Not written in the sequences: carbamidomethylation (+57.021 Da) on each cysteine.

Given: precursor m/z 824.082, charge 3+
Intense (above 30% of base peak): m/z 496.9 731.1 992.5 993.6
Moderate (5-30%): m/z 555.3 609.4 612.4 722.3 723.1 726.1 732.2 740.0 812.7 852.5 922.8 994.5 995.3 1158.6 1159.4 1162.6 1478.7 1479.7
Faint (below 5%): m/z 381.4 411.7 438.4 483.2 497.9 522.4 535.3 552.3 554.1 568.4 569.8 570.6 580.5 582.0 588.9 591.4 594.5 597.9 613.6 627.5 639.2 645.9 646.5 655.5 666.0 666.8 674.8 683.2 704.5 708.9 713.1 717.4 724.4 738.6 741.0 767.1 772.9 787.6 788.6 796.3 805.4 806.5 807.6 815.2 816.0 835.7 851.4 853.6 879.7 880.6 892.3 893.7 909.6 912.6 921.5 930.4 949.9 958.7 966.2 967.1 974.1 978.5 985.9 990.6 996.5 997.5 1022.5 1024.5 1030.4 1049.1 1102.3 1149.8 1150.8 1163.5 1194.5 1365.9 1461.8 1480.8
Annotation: 483.2 (b6), 496.9 (y10^2+), 555.3 (y5), 612.4 (y6), 613.6 (y6 iso1), 731.1 (b17-H2O^2+), 740.0 (b17^2+), 909.6 (b11), 966.2 (y20^2+), 992.5 (y10), 993.6 (y10 iso1), 1102.3 (y24^2+), 1158.6 (y25^2+), 1162.6 (y12), 1163.5 (y12 iso1), 1194.5 (b14), 1478.7 (b17), 1479.7 (b17 iso1)
Leading candidate: GPP(+15.99)GSAGAP(+15.99)GKDGLNGLP(+15.99)GPIGP(+15.99)P(+15.99)GPR (20%) or GPP(+15.99)GSAGAP(+15.99)GKDGLNGLP(+15.99)GPIGP(+15.99)PGP(+15.99)R (20%) or GPP(+15.99)GSAGAP(+15.99)GKDGLNGLP(+15.99)GPIGPP(+15.99)GP(+15.99)R (20%) or GP(+15.99)PGSAGAP(+15.99)GKDGLNGLP(+15.99)GPIGP(+15.99)P(+15.99)GPR (5%)
The fragments leave the site open.
Observed mass: 2469.224 Da

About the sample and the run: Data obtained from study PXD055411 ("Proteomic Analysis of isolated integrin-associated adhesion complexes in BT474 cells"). The sample derives from Homo sapiens. The spectra were recorded on LTQ FT. Low-resolution MS/MS; allow 0.5 m/z on fragment masses.